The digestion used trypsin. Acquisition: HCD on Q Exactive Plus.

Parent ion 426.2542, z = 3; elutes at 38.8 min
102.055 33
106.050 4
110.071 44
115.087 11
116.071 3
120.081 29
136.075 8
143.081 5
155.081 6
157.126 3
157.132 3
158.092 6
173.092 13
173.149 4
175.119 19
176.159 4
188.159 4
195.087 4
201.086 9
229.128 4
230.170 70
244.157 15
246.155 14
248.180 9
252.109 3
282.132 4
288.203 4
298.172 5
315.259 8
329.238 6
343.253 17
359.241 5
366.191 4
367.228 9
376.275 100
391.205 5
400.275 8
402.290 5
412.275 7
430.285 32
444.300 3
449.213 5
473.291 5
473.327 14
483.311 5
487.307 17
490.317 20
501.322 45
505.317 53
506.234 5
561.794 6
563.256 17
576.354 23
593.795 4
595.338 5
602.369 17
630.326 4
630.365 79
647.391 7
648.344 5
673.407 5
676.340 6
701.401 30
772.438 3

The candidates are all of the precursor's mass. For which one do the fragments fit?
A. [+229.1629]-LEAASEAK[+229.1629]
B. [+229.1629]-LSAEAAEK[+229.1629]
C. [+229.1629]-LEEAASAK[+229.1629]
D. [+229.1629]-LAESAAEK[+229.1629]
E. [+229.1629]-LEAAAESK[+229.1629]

Option B: [+229.1629]-LSAEAAEK[+229.1629]. Looking at matched b and y ions, we get 4 for A, 10 for B, 2 for C, 8 for D and 2 for E.

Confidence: 99%
Peaks accounted for: 102.055 (Imm-E), 115.087 (AA-28 internal), 143.081 (AA internal), 173.092 (AE-28 internal), 201.086 (AE internal), 230.170 (tag ion), 244.157 (y2-18(2+)), 315.259 (a1), 343.253 (b1), 376.275 (y1), 402.290 (a2), 412.275 (b2-18), 430.285 (b2), 473.327 (a3), 483.311 (b3-18), 487.307 (y2-18), 501.322 (b3), 505.317 (y2), 576.354 (y3), 602.369 (a4), 630.365 (b4), 647.391 (y4), 673.407 (a5), 701.401 (b5), 772.438 (b6)